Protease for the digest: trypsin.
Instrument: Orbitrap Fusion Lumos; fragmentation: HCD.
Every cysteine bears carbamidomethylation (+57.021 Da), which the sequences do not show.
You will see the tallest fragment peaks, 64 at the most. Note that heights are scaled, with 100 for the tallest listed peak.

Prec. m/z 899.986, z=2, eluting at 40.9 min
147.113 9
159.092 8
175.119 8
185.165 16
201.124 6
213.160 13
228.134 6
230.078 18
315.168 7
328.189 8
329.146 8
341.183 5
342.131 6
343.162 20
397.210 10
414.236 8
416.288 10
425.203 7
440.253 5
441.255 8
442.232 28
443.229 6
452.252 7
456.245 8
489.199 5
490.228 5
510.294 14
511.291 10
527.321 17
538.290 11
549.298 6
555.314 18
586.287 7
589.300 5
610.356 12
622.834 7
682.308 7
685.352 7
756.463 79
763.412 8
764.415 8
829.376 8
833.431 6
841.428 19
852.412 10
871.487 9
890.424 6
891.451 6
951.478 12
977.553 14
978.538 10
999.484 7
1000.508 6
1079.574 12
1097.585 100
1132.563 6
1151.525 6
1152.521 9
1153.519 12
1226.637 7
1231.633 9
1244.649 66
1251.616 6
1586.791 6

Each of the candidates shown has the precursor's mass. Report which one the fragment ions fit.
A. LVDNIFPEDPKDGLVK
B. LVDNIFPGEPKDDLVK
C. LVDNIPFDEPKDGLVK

Answer: A
Series b and y, matched ions: 13 for A, 10 for B and 10 for C.

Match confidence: 99%
Marked peaks:
1097.585,y10
756.463,y7
1244.649,y11
442.232,b4
343.162,DNI internal
555.314,b5
230.078,DN internal
527.321,a5
185.165,a2
213.160,b2
610.356,PKDGLV internal
1079.574,y10-18
538.290,b5-17
416.288,y4
511.291,PKDGL internal
871.487,y8
147.113,y1
329.146,VDN internal
414.236,a4
328.189,b3
1226.637,y11-18
425.203,b4-17
622.834,y11^2
682.308,PEDPKD internal
685.352,b6-17
1251.616,b11-17
228.134,NI internal
1586.791,y14
549.298,y10^2
342.131,PED internal
341.183,DPK internal
489.199,FPED internal
490.228,DNIF internal